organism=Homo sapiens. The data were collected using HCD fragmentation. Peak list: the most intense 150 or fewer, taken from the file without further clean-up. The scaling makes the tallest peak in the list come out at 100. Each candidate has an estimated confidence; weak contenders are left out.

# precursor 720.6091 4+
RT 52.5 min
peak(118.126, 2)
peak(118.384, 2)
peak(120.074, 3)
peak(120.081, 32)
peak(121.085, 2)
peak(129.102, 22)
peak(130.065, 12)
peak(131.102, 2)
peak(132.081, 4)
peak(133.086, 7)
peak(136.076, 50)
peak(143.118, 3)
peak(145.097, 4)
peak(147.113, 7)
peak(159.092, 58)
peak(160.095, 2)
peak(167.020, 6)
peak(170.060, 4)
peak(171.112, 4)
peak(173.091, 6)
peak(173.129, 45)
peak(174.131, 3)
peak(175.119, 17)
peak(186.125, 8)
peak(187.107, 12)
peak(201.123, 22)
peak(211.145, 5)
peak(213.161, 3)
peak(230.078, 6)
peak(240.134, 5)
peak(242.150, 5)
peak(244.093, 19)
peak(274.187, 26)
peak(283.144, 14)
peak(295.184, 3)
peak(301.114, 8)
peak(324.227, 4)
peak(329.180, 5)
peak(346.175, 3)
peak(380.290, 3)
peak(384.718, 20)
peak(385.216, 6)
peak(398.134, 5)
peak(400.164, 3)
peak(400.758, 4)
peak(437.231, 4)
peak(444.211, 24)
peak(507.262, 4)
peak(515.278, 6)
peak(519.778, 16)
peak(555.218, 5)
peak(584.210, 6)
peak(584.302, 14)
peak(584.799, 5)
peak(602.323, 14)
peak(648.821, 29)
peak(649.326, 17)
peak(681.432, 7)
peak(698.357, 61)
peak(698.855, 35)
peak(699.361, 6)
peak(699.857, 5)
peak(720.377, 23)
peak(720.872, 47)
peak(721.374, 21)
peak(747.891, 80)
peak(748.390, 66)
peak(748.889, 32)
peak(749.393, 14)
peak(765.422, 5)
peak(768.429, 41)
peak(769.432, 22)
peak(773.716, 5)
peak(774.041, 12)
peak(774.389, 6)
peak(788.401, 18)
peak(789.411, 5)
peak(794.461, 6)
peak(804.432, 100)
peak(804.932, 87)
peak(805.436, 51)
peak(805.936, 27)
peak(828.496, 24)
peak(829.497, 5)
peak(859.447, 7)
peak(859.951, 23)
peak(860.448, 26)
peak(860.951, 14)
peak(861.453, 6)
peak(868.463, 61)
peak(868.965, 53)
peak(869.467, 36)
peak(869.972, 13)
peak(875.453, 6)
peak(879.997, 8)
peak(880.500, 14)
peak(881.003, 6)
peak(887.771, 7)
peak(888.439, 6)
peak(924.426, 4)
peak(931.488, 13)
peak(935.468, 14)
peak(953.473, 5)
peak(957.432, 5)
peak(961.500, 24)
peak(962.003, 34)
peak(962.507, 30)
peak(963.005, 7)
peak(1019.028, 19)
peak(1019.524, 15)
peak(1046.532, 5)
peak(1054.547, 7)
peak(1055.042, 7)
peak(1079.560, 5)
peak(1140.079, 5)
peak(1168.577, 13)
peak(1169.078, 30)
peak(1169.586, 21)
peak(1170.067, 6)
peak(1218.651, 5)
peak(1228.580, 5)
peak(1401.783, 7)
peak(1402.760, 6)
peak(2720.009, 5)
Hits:
1. SLQDVGGDANWQLVVEEGEMKVYRR with an M+1 precursor (probable)
Mods: none
Molecular formula: C124H196N36O41S
Monoisotopic mass: 2877.4079 Da
Bond coverage: 14 of 24
Source protein: Ceramide transfer protein (CERT1, Q9Y5P4)
Location: 408-432
Protein's organism: Homo sapiens
Measured neutral mass: 2878.407 Da (M+1 peak)
Interpreted peaks:
136.076  imm(Y)
159.092  imm(W)
160.095  imm(W) isotope
173.129  a2
174.131  a2 isotope
175.119  y1
201.123  b2
213.161  int. LV
230.078  int. GGD
242.150  int. LQ
244.093  int. QD
301.114  int. DAN
329.180  b3
444.211  b4
519.778  y8++
584.302  y9++
584.799  y9++ isotope
648.821  y10++
649.326  y10++ isotope
698.357  y11++
698.855  y11++ isotope
699.361  y11++ 2nd isotope
699.857  y11++ 3rd isotope
747.891  y12++
748.390  y12++ isotope
748.889  y12++ 2nd isotope
749.393  y12++ 3rd isotope
804.432  y13++
804.932  y13++ isotope
805.436  y13++ 2nd isotope
805.936  y13++ 3rd isotope
859.447  y14-H2O++
859.951  y14-NH3++
860.448  y14-NH3++ isotope
860.951  y14-NH3++ 2nd isotope
861.453  y14-NH3++ 3rd isotope
868.463  y14++
868.965  y14++ isotope
869.467  y14++ 2nd isotope
869.972  y14++ 3rd isotope
957.432  b10
961.500  y15++
962.003  y15++ isotope
962.507  y15++ 2nd isotope
963.005  y15++ 3rd isotope
1140.079  y19++
1168.577  y20++
1169.078  y20++ isotope
1169.586  y20++ 2nd isotope